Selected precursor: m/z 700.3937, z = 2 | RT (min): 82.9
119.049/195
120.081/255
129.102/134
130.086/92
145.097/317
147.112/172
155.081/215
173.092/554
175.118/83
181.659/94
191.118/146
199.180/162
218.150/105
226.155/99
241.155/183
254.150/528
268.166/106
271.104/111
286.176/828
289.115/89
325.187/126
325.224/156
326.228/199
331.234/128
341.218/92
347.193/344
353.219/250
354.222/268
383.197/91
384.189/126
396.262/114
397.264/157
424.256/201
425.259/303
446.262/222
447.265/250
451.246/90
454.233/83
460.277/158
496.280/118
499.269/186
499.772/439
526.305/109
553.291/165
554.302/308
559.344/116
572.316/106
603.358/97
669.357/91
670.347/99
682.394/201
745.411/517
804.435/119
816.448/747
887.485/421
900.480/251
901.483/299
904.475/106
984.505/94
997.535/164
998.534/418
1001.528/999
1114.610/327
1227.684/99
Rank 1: TALLNAAGEVELAK (99%)
Formula: C61H106N16O21
Bonds covered: 11 of 13
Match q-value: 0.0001
Source protein: RNA polymerase sigma factor SigB (sigB, P9WGI5)
Species: Mycobacterium tuberculosis
Neutral mass: 1398.773 Da
Order not shown by the fragments: T1-A2, G8-E9
Annotation:
- y10, 1001.53
- b3, 286.18
- y8, 816.45
- b2, 173.09
- y7, 745.41
- y9, 887.49
- y11, 1114.61
- a2, 145.10
- b2-H2O, 155.08
- y1, 147.11
- y4, 460.28
- y1-H2O, 129.10
- y3, 331.23
- b5-NH3, 496.28
- y5, 559.34
- b3-H2O, 268.17
- y2, 218.15
- y12, 1227.68
- y10-NH3, 984.51
- y1-NH3, 130.09
- LLN internal, 341.22

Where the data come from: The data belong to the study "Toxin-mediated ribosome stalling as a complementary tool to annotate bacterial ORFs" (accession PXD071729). The sample originates from Mycobacterium tuberculosis H37Rv. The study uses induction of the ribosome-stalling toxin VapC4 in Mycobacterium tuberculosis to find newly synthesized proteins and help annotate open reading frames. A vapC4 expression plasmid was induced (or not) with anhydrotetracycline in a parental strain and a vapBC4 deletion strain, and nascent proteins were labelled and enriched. Protease used: trypsin. Tandem mass spectra were obtained on Orbitrap Eclipse.